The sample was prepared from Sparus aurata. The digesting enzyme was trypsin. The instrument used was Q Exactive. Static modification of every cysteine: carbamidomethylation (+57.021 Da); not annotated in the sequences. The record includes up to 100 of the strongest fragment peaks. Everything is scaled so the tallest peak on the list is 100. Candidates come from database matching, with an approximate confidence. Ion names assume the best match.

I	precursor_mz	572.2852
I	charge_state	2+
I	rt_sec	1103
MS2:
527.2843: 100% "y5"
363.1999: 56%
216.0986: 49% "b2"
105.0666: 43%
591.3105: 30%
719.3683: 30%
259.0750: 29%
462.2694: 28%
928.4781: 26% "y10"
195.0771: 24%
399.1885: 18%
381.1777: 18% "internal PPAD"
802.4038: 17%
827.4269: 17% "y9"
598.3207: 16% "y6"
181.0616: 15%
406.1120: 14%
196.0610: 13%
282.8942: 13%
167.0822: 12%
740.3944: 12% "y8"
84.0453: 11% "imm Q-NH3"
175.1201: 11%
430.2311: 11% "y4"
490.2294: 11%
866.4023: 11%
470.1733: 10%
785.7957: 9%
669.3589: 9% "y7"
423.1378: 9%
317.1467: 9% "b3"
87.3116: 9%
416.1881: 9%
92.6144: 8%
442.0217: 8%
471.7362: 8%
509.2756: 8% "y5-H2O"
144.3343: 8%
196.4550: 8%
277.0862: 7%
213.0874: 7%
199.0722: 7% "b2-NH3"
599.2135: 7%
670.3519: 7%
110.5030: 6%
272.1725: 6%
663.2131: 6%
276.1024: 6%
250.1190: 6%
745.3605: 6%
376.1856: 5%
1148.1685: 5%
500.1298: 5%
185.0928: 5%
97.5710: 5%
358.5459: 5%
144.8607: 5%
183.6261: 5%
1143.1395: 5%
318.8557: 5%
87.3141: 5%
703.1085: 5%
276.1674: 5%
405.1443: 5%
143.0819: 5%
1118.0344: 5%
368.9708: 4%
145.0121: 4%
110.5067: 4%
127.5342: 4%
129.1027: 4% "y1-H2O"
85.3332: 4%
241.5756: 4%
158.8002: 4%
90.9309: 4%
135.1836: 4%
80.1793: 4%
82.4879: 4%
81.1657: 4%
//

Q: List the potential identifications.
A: SQTSAAAPPADK
Estimated probability: 0.99
Another precursor seems to contribute: EM[Oxidation]M[Oxidation]QEVSTR/2 at m/z 571.74, with y1 175.1201, y2 276.1674, b2 277.0862, y3 363.1999, y4 462.2694, y5 591.3105, y6 719.3683, y7 866.4023